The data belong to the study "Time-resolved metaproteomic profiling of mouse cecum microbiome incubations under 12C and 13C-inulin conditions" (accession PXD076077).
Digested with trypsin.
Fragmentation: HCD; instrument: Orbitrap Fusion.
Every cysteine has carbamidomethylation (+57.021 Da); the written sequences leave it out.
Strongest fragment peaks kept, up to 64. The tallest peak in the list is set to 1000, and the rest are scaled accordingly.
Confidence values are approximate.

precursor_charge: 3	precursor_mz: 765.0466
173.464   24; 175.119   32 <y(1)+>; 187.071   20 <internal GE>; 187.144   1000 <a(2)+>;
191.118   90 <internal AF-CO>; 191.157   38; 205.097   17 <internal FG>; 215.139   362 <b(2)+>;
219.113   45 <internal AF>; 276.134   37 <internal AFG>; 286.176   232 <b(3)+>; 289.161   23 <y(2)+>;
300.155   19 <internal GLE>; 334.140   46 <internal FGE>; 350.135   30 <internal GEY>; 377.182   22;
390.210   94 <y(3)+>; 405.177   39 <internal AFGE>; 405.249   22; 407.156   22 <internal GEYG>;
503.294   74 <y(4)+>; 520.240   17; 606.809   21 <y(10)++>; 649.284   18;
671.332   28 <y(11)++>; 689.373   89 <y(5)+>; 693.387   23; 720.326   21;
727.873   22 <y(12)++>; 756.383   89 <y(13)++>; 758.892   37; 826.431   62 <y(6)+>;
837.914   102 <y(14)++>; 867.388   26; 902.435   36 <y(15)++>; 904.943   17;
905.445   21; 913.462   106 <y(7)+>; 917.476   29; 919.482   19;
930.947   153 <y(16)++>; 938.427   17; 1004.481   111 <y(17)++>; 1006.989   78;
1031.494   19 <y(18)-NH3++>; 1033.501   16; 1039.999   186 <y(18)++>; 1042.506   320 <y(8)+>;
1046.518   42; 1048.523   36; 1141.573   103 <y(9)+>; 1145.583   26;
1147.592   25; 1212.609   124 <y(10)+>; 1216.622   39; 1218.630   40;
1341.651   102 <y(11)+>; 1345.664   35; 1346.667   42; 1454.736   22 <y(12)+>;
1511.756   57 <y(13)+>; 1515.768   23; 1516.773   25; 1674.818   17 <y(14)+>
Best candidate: TIAFGEYGLEAVESHWITNR [near certain]
Modifications: none
Monoisotopic mass: 2292.1175 Da
Error: +0.2 ppm
Bonds covered: 18 of 19
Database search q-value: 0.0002
Precursor neutral mass: 2292.118 Da